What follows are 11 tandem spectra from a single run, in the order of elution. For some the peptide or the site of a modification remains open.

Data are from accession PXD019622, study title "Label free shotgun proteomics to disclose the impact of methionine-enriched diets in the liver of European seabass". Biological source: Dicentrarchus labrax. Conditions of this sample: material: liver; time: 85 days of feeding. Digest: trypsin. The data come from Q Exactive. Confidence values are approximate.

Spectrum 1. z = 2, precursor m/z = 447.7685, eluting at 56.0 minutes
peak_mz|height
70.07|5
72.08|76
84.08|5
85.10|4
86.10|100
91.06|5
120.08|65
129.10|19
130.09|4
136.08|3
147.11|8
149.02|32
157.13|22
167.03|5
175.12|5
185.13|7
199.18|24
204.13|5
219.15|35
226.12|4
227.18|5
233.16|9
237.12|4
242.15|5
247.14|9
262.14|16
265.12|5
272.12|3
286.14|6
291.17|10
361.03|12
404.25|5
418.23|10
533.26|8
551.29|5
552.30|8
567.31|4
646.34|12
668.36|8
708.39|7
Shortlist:
1. LLTYLSGK 0.99
Explained intensity: 34%
Fragment assignments: 147.11 [y1] | 204.13 [y2] | 291.17 [y3] | 404.25 [y4] | 567.31 [y5] | 668.36 [y6] | 227.18 [b2] | 129.10 [y1-H2O] | 130.09 [y1-NH3] | 199.18 [a2] | 84.08 [immonium K-NH3] | 86.10 [immonium L/I] | 136.08 [immonium Y]

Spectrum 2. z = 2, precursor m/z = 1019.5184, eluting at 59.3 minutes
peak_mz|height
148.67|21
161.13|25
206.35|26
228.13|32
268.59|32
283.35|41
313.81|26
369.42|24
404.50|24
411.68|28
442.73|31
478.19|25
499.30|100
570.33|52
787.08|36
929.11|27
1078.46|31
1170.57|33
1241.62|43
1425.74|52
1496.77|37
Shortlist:
1. VQEANAALAEQEDVAPVQR 0.90
Explained intensity: 47% | From protein: LLGL scribble cell polarity complex component 1 (llgl1, A0A8C4DP10)
Fragment assignments: 499.30 [y4] | 570.33 [y5] | 1170.57 [y10] | 1241.62 [y11] | 1425.74 [y13] | 1496.77 [y14] | 228.13 [b2]

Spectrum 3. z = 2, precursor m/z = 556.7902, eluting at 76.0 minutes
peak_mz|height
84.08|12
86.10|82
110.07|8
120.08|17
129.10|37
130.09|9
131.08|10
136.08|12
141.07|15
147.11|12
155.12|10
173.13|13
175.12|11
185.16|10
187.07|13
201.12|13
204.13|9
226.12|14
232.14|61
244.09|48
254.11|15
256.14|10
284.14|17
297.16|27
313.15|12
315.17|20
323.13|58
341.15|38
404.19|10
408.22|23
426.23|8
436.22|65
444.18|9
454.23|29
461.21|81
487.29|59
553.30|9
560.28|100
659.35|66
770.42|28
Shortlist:
1. ADGVPWPSVGK 0.99
Explained intensity: 21% | From protein: Dihydropyrimidine dehydrogenase [NADP(+)] (dpydb, A0A8C4DAH5)
Fragment assignments: 147.11 [y1] | 204.13 [y2] | 487.29 [y5] | 770.42 [y7] | 187.07 [b2] | 244.09 [b3] | 129.10 [y1-H2O] | 130.09 [y1-NH3] | 84.08 [immonium K-NH3]

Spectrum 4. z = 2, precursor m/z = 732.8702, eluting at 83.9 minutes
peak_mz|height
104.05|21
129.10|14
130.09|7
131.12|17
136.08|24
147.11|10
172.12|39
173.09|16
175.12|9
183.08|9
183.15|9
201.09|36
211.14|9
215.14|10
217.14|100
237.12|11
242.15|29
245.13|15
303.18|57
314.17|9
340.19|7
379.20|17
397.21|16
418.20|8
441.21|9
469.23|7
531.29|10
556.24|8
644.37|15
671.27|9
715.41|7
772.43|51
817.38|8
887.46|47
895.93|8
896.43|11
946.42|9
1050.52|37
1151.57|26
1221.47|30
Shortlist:
1. EALTYDGALLDQR 0.99
Explained intensity: 53% | From protein: Eukaryotic translation initiation factor 4H (eif4h, A0A8P4KRR1)
Fragment assignments: 175.12 [y1] | 303.18 [y2] | 418.20 [y3] | 531.29 [y4] | 644.37 [y5] | 715.41 [y6] | 772.43 [y7] | 887.46 [y8] | 1050.52 [y9] | 1151.57 [y10] | 201.09 [b2] | 314.17 [b3] | 183.08 [b2-H2O] | 397.21 [b4-H2O] | 173.09 [a2] | 215.14 [LT internal] | 242.15 [GAL internal] | 136.08 [immonium Y]
Likely co-fragmented peptide: MISSDNFDDYMK, charge 2, m/z 733.30; its peaks: 147.11 [y1] | 245.13 [b2] | 441.21 [y3] | 556.24 [y4] | 671.27 [y5] | 1221.47 [y10]

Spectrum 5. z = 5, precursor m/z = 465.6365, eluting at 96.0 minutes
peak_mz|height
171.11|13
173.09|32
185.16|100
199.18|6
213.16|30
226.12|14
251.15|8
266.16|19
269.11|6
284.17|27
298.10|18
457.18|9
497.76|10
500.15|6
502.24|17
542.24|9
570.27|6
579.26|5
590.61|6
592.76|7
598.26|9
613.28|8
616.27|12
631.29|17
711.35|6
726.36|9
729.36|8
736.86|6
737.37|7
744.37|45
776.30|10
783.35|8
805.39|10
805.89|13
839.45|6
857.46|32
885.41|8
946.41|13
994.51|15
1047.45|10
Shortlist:
1. IVATAVC(cam)HSDLYHLLESMHK 0.99
Explained intensity: 78%
Fragment assignments: 284.17 [y2] | 502.24 [y4] | 631.29 [y5] | 744.37 [y6] | 857.46 [y7] | 994.51 [y8] | 497.76 [y8^2] | 736.86 [y12^2] | 805.39 [y13^2] | 885.41 [y14^2] | 590.61 [y14^3] | 213.16 [b2] | 266.16 [y2-H2O] | 613.28 [y5-H2O] | 726.36 [y6-H2O] | 839.45 [y7-H2O] | 185.16 [a2] | 171.11 [VA internal] | 173.09 [AT internal] | 251.15 [HL internal] | 269.11 [MH internal] | 298.10 [C(cam)H internal] | 500.15 [C(cam)HSD internal] | 737.37 [y12^2 M+1] | 805.89 [y13^2 M+1]

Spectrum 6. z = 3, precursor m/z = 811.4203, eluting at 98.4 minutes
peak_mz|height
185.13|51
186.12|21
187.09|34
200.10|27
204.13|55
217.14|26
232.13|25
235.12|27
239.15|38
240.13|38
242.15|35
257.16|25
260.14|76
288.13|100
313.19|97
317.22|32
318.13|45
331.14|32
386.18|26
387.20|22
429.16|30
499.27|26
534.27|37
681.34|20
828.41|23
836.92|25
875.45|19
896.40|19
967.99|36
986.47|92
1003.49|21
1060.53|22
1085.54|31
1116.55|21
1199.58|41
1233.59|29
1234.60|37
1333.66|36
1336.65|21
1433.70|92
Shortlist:
1. IAQWMIQKPHNVGTFFGC(cam)IGK 0.99
Explained intensity: 60%
Fragment assignments: 204.13 [y2] | 317.22 [y3] | 534.27 [y5] | 681.34 [y6] | 828.41 [y7] | 986.47 [y9] | 1085.54 [y10] | 1199.58 [y11] | 1336.65 [y12] | 1433.70 [y13] | 1060.53 [y18^2] | 185.13 [b2] | 313.19 [b3] | 499.27 [b4] | 186.12 [y2-H2O] | 836.92 [y15-NH3^2] | 200.10 [AQ internal] | 235.12 [PH internal] | 242.15 [IQ internal] | 257.16 [QK internal] | 318.13 [WM internal] | 331.14 [GC(cam)I internal] | 386.18 [AQW internal]

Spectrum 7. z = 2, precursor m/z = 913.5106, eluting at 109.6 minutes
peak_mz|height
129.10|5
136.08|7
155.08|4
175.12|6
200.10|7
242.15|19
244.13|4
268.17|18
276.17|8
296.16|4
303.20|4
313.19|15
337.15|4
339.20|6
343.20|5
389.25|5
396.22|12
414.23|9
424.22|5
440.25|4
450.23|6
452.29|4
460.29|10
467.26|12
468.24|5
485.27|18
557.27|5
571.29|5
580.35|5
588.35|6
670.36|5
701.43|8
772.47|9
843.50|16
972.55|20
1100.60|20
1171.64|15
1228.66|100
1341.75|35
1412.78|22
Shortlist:
1. ATLQAIGAQEAALQAITR 0.99
Explained intensity: 86% | From protein: MICOS complex subunit MIC60 (immt, A0A8C4DWH4)
Fragment assignments: 175.12 [y1] | 276.17 [y2] | 389.25 [y3] | 460.29 [y4] | 588.35 [y5] | 701.43 [y6] | 772.47 [y7] | 843.50 [y8] | 972.55 [y9] | 1100.60 [y10] | 1171.64 [y11] | 1228.66 [y12] | 1341.75 [y13] | 1412.78 [y14] | 414.23 [b4] | 485.27 [b5] | 155.08 [b2-H2O] | 268.17 [b3-H2O] | 396.22 [b4-H2O] | 467.26 [b5-H2O] | 468.24 [b5-NH3] | 580.35 [b6-H2O] | 200.10 [QA internal] | 242.15 [LQ internal] | 313.19 [LQA internal] | 343.20 [TLQ internal]

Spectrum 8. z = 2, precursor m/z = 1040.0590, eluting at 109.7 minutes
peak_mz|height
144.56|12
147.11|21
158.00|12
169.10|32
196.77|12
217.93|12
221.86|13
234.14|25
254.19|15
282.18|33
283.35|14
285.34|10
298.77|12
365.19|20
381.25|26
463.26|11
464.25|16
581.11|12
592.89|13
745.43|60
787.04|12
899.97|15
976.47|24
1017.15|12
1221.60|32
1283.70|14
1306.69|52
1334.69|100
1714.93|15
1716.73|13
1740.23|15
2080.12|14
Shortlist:
1. RYAIC(cam)SAVAASAIPALVMSK 0.90
Explained intensity: 62% | From protein: Ribosomal protein L4 (rpl4, A0A8C4DWV1)
Fragment assignments: 147.11 [y1] | 234.14 [y2] | 365.19 [y3] | 464.25 [y4] | 745.43 [y7] | 1221.60 [b12] | 1334.69 [b13] | 1714.93 [b17] | 1306.69 [a13] | 169.10 [PA internal] | 282.18 [AIP internal] | 381.25 [PALV internal]

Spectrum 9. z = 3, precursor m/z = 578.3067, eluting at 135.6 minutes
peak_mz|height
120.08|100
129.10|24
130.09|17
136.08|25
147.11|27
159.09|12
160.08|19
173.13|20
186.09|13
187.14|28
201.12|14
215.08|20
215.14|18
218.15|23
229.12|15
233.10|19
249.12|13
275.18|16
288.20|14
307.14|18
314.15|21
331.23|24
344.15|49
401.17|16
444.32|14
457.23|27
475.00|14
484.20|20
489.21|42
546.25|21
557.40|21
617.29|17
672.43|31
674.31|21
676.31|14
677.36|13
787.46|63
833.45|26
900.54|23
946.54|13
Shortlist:
1. MTVADDVTLDDLILAK 0.99
Explained intensity: 46% | From protein: 26S proteasome regulatory subunit 4 (PSMC1, A0A8P4GJ19)
Fragment assignments: 147.11 [y1] | 218.15 [y2] | 331.23 [y3] | 444.32 [y4] | 557.40 [y5] | 672.43 [y6] | 787.46 [y7] | 900.54 [y8] | 233.10 [b2] | 129.10 [y1-H2O] | 130.09 [y1-NH3] | 201.12 [y2-NH3] | 215.08 [b2-H2O] | 314.15 [b3-H2O] | 344.15 [LDD internal] | 401.17 [VADD internal] | 457.23 [LDDL internal]

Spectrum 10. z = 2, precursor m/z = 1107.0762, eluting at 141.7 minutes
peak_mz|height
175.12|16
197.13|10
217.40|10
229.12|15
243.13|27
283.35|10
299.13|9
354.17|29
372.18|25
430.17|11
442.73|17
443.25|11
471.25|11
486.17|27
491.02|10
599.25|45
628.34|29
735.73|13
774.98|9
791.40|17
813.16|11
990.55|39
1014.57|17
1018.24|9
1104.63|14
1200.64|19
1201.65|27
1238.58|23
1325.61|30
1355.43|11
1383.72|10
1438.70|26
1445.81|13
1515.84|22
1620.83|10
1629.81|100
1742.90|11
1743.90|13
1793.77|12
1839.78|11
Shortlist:
1. ELEVIPSNMWGGQGLLGASVR 0.70
2. ELEVLPSNMWGGQGLLGASVR 0.20
Leucine and isoleucine cannot be told apart here.
Fragment assignments (first sequence): 175.12 [y1] | 1014.57 [y11] | 1200.64 [y12] | 1629.81 [y16] | 1742.90 [y17] | 243.13 [b2] | 372.18 [b3] | 471.25 [b4] | 354.17 [b3-H2O] | 1238.58 [b11-H2O] | 443.25 [a4] | 299.13 [PSN internal] | 430.17 [PSNM internal] | 1201.65 [y12 M+1] | 1743.90 [y17 M+1]

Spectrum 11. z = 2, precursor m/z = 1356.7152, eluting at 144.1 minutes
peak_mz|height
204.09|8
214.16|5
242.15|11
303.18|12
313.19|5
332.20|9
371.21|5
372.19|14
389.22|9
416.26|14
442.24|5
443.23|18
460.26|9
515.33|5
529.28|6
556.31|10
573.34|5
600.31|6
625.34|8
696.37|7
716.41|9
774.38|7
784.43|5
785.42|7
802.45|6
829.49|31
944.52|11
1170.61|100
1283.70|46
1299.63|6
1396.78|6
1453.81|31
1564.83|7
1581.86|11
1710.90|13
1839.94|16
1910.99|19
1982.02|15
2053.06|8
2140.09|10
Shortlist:
1. QLFALSAAAEEQGILPEDLSNVIQR 0.99
Explained intensity: 91% | From protein: Guanine nucleotide-binding protein G(i) subunit alpha-2 (LOC127371272, A0A8C4FFE8)
Fragment assignments: 303.18 [y2] | 416.26 [y3] | 515.33 [y4] | 716.41 [y6] | 829.49 [y7] | 944.52 [y8] | 1170.61 [y10] | 1283.70 [y11] | 1396.78 [y12] | 1453.81 [y13] | 1581.86 [y14] | 1710.90 [y15] | 1839.94 [y16] | 1910.99 [y17] | 1982.02 [y18] | 2053.06 [y19] | 2140.09 [y20] | 242.15 [b2] | 389.22 [b3] | 460.26 [b4] | 573.34 [b5] | 802.45 [b8] | 1564.83 [y14-NH3] | 371.21 [b3-H2O] | 372.19 [b3-NH3] | 442.24 [b4-H2O] | 443.23 [b4-NH3] | 556.31 [b5-NH3] | 784.43 [b8-H2O] | 785.42 [b8-NH3] | 1299.63 [b13-NH3] | 214.16 [a2] | 332.20 [LFA internal]